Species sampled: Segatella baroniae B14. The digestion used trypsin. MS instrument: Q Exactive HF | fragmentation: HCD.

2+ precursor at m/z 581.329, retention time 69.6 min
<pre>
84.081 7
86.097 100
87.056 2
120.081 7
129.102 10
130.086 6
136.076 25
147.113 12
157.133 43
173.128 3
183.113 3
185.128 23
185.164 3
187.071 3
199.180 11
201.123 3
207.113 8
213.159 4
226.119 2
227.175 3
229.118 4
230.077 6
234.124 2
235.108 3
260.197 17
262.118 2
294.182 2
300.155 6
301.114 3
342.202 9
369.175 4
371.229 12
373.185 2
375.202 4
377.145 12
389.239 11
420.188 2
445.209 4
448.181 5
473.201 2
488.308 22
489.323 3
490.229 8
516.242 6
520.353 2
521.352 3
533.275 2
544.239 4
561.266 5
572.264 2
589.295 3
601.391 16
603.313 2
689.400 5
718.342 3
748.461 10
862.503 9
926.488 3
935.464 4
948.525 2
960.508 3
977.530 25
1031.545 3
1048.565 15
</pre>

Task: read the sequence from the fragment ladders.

The precursor, m/z 581.329 with charge state 2+, has neutral mass 1160.643 Da.

Here is the y series, read from the C-terminus and starting from water plus a proton (19.018):
y1 147.113: +128.095 = K
y2 260.197: +113.084 = L/I
y3 389.239: +129.042 = E
y4 488.308: +99.069 = V
y5 601.391: +113.083 = L/I
y6 748.461: +147.070 = F
y7 862.503: +114.042 = N
y8 977.530: +115.027 = D
y9 1048.565: +71.035 = A
From the last y ion to the intact peptide (MH+): 113.09 = L/I

Start at 1.007 (a proton) and follow the b series from the N-terminus:
b2 185.128: +184.121 = a gap that could be A + L/I
b3 300.155: +115.027 = D
b5 561.266: +261.111 = a gap that could be F + N

The matching sequence is LADNFIVELK, which has a calculated mass of 1160.644 Da. Caveat: nothing in these steps tells L from I.

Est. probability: 99%
Annotated peaks: 84.081 immonium K-NH3; 86.097 immonium L/I; 87.056 immonium N; 120.081 immonium F; 129.102 y1-H2O; 130.086 y1-NH3; 147.113 y1; 157.133 a2; 185.128 b2; 185.164 IV-CO internal; 187.071 AD internal; 201.123 VE-CO internal; 213.159 IV internal; 229.118 VE internal; 230.077 DN internal; 234.124 NF-CO internal; 260.197 y2; 262.118 NF internal; 300.155 b3; 301.114 ADN internal; 342.202 IVE internal; 371.229 y3-H2O; 375.202 NFI internal; 377.145 DNF internal; 389.239 y3; 448.181 ADNF internal; 488.308 y4; 490.229 DNFI internal; 533.275 a5; 544.239 b5-NH3; 561.266 b5; 601.391 y5; 748.461 y6; 862.503 y7; 960.508 y8-NH3; 977.530 y8; 1031.545 y9-NH3; 1048.565 y9